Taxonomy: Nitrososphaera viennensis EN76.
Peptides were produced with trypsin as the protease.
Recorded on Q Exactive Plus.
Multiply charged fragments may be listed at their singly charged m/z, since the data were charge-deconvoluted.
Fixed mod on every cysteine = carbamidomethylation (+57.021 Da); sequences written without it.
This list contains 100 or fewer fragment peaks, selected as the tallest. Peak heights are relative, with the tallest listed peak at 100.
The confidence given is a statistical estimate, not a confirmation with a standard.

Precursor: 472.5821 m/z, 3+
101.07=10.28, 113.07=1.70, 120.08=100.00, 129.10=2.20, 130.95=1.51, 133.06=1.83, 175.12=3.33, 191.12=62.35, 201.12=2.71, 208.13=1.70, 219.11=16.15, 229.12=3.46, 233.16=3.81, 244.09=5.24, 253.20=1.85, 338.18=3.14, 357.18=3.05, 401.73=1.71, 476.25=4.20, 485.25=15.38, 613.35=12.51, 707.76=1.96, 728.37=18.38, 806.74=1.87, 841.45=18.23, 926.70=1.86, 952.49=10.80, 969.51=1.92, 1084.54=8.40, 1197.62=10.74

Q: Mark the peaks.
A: y1 = 175.12, y2 = 338.18, y3 = 485.25, y4 = 613.35, y5 = 728.37, y6 = 841.45, y7 = 969.51, y8 = 1084.54, y9 = 1197.62, b2 = 219.11, y7-NH3 = 952.49, y7-H2O²⁺ = 476.25, a2 = 191.12, int LD-CO = 201.12, int LD = 229.12, int DQ = 244.09, Imm-Q = 101.07, Imm-F = 120.08

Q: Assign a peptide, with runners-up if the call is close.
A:
  AFLDQLDKFYR: 0.99

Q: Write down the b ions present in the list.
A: b2.

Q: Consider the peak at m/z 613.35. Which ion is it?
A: m/z 613.35 is y4: the last 4 residues (KFYR), charge 1+.

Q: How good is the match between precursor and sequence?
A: Theory gives m/z 472.5821; the error is then 0.0 ppm.

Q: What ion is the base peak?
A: mz=120.08; ion=Imm-F; description=the immonium ion of phenylalanine